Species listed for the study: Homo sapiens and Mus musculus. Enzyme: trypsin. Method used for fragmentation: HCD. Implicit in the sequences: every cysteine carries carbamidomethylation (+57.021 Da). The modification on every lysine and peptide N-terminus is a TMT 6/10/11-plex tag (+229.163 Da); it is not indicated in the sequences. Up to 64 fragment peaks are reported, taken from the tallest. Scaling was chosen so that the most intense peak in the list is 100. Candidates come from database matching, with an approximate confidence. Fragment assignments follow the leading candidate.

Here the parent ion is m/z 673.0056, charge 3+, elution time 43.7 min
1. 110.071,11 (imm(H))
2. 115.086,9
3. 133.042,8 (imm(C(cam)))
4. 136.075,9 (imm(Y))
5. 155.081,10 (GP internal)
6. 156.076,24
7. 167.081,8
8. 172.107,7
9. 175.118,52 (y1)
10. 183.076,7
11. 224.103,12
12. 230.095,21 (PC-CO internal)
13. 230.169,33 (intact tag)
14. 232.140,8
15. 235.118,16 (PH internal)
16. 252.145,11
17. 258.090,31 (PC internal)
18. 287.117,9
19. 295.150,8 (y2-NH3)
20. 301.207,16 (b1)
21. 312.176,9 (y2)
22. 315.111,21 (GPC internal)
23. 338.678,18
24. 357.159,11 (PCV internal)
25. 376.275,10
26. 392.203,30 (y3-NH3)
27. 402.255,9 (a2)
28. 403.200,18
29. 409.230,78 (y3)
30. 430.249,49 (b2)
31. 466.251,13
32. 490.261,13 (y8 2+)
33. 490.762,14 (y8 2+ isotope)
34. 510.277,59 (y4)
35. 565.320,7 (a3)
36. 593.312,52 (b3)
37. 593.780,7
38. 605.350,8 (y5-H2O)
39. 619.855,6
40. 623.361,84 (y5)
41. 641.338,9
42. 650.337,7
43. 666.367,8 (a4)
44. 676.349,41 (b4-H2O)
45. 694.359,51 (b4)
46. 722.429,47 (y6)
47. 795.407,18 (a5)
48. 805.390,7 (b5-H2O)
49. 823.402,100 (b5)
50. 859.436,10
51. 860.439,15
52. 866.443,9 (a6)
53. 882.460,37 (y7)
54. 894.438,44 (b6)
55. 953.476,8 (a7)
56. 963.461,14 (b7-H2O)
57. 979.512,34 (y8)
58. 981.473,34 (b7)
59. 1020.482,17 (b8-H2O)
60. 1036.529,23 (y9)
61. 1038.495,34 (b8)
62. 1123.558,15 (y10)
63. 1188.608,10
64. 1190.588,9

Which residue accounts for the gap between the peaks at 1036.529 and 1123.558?
The residue matching the gap of 87.029 is serine (S), residue mass 87.032.

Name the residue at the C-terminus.
Arginine, i.e. R.

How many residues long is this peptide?
Its length is 16 residues.

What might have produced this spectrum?
1) AEYTEASGPCVLTPHR (0.99)

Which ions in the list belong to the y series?
y1, y2, y3, y4, y5, y6, y7, y8, y9 and y10.

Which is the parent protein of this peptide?
2-aminoethanethiol dioxygenase (Ado, Q6PDY2, Mus musculus), residues 160 to 175.

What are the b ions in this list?
b1, b2, b3, b4, b5, b6, b7 and b8.